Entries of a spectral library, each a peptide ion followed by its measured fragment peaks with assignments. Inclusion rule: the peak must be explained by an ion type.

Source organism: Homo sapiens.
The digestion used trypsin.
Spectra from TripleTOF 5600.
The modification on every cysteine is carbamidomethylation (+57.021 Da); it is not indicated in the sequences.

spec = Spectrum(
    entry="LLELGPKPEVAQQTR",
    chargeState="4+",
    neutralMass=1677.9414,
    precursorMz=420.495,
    msms={86.099: (322, "imm L/I"), 199.180: (322, "a2"), 227.178: (219, "b2"), 283.179: (124, "internal GPK"), 356.224: (293, "b3"), 387.198: (124, "y3-NH3"), 404.228: (1000, "y3"), 469.303: (125, "b4"), 489.293: (313, "b9++"), 514.276: (106, "y4-H2O"), 515.265: (521, "y4-NH3"), 532.285: (521, "y4"), 538.819: (220, "b10++"), 586.289: (125, "y5-NH3"), 684.375: (128, "y6-H2O"), 977.560: (280, "b9")}
)
Est. probability: 99%